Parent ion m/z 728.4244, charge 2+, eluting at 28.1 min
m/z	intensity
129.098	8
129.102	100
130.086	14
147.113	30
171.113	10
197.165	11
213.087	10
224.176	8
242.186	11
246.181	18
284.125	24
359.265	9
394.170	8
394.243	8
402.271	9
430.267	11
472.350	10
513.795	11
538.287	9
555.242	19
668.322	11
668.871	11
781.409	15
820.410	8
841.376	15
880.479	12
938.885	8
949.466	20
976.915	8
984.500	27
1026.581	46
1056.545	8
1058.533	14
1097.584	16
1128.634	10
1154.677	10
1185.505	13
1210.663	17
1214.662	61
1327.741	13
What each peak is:
129.102	y_1-H2O
130.086	y_1-NH3
147.113	y_1
224.176	b_2-H2O
242.186	b_2
246.181	y_2
359.265	y_3
402.271	a_4
430.267	b_4
472.350	y_4
513.795	y_9++
555.242	internal-PEQAE
668.322	internal-PEQAEI
984.500	b_9
1026.581	y_9
1097.584	b_10
1210.663	b_11
1214.662	y_11
1327.741	y_12
Call: KISTPEQAEILVK 0.99
PTMs: none
Molecular formula: C65H114N16O21
Precursor error: -0.1 ppm
Bond coverage: 7 of 12
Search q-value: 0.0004
Protein: Candidate alpha,alpha-trehalase Glycoside hydrolase family 37 (Fjoh_1262, A5FKH1)
Position in protein: 465-477
Species: Flavobacterium johnsoniae
Neutral mass: 1454.834 Da
Residues whose order the peaks leave open: S3-T4, P5-E9

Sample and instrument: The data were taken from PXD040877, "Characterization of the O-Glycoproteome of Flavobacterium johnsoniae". The biological material was derived from Flavobacterium johnsoniae UW101. Conditions of this sample: strain: UW101; extract: SDS-PAGE gel bands, trypsin digest. Digestion of the proteins employed trypsin. Instrument for these spectra: Orbitrap Fusion Lumos.